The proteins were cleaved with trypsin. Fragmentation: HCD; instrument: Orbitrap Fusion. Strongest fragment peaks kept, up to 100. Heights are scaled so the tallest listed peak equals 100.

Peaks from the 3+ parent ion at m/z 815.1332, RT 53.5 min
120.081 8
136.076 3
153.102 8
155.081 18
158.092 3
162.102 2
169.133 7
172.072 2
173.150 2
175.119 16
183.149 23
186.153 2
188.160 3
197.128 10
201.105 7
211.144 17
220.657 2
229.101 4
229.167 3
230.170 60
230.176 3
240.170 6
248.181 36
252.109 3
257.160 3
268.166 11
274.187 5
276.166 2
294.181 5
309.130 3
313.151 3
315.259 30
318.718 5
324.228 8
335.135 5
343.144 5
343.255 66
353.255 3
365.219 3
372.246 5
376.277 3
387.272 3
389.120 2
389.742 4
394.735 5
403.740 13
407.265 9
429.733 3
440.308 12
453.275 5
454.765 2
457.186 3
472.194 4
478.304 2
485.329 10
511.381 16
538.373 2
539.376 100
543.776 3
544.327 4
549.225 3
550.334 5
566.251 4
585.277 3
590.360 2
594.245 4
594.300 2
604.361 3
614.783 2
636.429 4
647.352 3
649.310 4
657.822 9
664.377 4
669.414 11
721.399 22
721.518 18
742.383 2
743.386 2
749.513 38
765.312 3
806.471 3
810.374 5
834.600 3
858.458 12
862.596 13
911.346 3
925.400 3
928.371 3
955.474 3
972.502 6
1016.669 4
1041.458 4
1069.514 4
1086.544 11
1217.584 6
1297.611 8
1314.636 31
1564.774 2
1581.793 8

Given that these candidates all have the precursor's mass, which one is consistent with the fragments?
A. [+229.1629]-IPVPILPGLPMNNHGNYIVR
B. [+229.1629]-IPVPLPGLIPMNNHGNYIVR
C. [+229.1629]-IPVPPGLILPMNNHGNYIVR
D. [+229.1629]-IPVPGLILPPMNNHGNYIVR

Option A.

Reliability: near certain
Ions assigned: 136.076 Y immonium, 155.081 internal PG, 158.092 y1-NH3, 169.133 internal PV-CO, 172.072 internal GN, 175.119 y1, 183.149 internal PI-CO, 197.128 internal PV, 201.105 internal PM-CO, 211.144 internal PI, 229.101 internal PM, 230.170 intact tag, 252.109 internal NH, 257.160 y2-NH3, 268.166 internal LPG, 274.187 y2, 294.181 internal PVP, 309.130 internal NHG, 315.259 a1, 324.228 internal PIL, 335.135 internal GNY, 343.144 internal PMN, 343.255 b1, 365.219 internal PGLP, 387.272 y3, 407.265 internal PVPI, 429.733 y7^2, 440.308 b2, 457.186 internal PMNN, 472.194 internal HGNY, 478.304 internal PILPG, 511.381 a3, 539.376 b3, 543.776 y9^2, 550.334 y4, 594.245 internal PMNNH, 636.429 b4, 647.352 y5-NH3, 649.310 y11-NH3^2, 657.822 y11^2, 664.377 y5, 721.399 y6, 721.518 a5, 749.513 b5, 834.600 a6, 858.458 y7, 862.596 b6, 955.474 y8-NH3, 972.502 y8, 1016.669 b8, 1069.514 y9-NH3, 1086.544 y9, 1217.584 y10, 1297.611 y11-NH3, 1314.636 y11, 1564.774 y14-NH3, 1581.793 y14